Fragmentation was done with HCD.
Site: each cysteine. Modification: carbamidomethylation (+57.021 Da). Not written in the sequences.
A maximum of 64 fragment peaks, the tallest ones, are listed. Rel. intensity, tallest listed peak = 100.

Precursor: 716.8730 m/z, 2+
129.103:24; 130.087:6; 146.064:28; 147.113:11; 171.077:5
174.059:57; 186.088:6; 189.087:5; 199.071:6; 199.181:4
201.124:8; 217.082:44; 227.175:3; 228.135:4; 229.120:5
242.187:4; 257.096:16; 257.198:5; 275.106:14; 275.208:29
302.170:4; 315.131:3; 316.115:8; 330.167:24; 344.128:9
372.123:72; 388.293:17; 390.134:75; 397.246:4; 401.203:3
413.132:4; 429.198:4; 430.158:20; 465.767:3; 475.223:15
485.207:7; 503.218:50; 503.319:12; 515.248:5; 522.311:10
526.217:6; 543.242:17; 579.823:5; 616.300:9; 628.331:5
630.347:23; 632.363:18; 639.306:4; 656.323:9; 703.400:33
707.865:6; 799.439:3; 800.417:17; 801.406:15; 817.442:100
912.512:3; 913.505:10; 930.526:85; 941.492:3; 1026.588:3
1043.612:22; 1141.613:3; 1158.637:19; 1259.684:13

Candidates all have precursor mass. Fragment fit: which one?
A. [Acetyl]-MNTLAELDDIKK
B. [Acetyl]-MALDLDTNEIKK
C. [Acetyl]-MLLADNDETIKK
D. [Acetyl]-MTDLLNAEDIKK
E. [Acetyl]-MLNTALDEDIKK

Option D, [Acetyl]-MTDLLNAEDIKK. b and y ion matches: 7 for A, 6 for B, 6 for C, 20 for D and 8 for E.

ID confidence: firm
Labelled peaks: 817.442 is y7+, 930.526 is y8+, 390.134 is b3+, 372.123 is b3-H2O+, 174.059 is b1+, 503.218 is b4+, 217.082 is internal TD, 703.400 is y6+, 275.208 is y2+, 146.064 is a1+, 330.167 is internal TDL, 129.103 is y1-H2O+, 630.347 is y11++, 1043.612 is y9+, 430.158 is internal NAED, 1158.637 is y10+, 632.363 is y5+, 388.293 is y3+, 800.417 is y7-NH3+, 257.096 is b2-H2O+, 475.223 is a4+, 275.106 is b2+, 1259.684 is y11+, 503.319 is y4+, 147.113 is y1+, 522.311 is y9++, 913.505 is y8-NH3+, 616.300 is b5+, 316.115 is internal AED, 201.124 is internal DL-CO, 485.207 is b4-H2O+, 199.071 is internal TD-H2O, 707.865 is p-H2O++, 130.087 is y1-NH3+, 186.088 is internal NA, 189.087 is internal TD-CO, 257.198 is y2-H2O+, 229.120 is internal DL, 579.823 is y10++, 242.187 is internal IK, 429.198 is internal AEDI, 199.181 is internal LL-CO, 228.135 is internal LN, 912.512 is y8-H2O+, 465.767 is y8++, 799.439 is y7-H2O+, 1141.613 is y10-NH3+, 315.131 is internal NAE, 227.175 is internal LL, 1026.588 is y9-NH3+